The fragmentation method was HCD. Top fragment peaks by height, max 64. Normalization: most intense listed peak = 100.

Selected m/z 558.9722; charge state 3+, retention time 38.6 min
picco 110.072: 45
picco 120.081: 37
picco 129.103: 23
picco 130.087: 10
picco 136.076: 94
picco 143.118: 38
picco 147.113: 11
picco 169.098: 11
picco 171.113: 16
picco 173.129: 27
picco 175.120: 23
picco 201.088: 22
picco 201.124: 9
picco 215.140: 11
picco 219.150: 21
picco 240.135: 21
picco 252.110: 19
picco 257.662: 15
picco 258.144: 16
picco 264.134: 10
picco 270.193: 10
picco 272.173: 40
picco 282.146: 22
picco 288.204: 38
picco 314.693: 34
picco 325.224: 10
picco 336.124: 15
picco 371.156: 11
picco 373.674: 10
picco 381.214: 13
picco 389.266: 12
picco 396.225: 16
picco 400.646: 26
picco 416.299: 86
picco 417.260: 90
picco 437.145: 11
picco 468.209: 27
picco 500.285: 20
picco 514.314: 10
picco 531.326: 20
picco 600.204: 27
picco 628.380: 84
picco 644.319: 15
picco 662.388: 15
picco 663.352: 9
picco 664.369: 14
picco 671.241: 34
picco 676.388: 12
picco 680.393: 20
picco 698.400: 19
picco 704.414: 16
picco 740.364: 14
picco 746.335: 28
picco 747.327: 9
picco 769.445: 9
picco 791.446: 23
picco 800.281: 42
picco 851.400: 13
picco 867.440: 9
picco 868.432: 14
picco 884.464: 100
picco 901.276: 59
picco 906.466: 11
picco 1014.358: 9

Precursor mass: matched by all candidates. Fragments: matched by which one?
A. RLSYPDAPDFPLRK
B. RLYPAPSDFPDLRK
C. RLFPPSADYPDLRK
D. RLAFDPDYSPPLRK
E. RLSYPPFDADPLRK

C fits best.

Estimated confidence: very high
Fragment ions: 147.113 [y1+]; 416.299 [y3+]; 531.326 [y4+]; 628.380 [y5+]; 314.693 [y5++]; 791.446 [y6+]; 396.225 [y6++]; 906.466 [y7+]; 270.193 [b2+]; 417.260 [b3+]; 514.314 [b4+]; 257.662 [b4++]; 698.400 [b6+]; 769.445 [b7+]; 884.464 [b8+]; 129.103 [y1-H2O+]; 130.087 [y1-NH3+]; 680.393 [b6-H2O+]; 867.440 [b8-NH3+]; 389.266 [a3+]; 264.134 [PPS-H2O internal]; 282.146 [PPS internal]; 371.156 [PSAD internal]; 468.209 [PPSAD internal]; 120.081 [imm(F)]; 136.076 [imm(Y)]